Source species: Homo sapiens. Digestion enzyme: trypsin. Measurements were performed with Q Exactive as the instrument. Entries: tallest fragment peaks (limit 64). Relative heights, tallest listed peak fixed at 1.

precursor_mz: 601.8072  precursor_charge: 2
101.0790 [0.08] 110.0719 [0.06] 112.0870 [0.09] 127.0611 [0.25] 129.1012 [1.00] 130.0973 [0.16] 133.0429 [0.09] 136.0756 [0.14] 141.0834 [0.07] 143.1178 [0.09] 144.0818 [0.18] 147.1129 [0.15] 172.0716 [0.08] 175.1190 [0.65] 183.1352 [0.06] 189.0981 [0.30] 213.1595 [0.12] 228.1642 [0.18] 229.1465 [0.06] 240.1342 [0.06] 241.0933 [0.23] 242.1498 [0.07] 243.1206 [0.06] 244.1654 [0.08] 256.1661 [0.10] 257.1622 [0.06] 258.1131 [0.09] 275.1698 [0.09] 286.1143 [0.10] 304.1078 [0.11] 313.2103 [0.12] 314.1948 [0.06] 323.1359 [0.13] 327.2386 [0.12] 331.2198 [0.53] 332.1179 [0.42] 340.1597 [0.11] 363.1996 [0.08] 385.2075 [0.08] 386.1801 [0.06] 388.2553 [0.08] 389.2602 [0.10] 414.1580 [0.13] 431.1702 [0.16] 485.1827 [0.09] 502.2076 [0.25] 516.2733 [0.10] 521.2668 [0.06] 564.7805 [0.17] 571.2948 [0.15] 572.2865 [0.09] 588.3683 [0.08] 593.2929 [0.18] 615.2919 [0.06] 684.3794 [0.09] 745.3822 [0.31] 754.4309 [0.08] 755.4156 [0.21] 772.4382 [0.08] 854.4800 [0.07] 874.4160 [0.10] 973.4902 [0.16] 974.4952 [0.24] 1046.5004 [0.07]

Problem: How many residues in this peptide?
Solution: 10 residues in total.

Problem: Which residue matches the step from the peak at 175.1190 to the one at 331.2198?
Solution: The gap amounts to 156.1008; the matching residue is arginine (R) at residue mass 156.1011.

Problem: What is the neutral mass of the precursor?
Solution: It comes to 1201.600 Da, via (m/z − 1.00728) × 2.

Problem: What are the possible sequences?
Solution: [+57.0215]-NC[+57.0215]VAIAADRR
Match confidence: 90%
Could also be: none close

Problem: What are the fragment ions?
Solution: 112.0870: R-NH3 immonium, 133.0429: C(cam) immonium, 172.0716: b1, 175.1190: y1, 256.1661: int AIA, 304.1078: a2, 313.2103: y2-H2O, 314.1948: y2-NH3, 331.2198: y2, 431.1702: b3, 485.1827: b4-NH3, 502.2076: b4, 516.2733: y9++, 571.2948: y5-NH3, 593.2929: parent-NH3++, 615.2919: b5, 684.3794: y6-NH3, 754.4309: y7-H2O, 755.4156: y7-NH3, 772.4382: y7, 854.4800: y8-NH3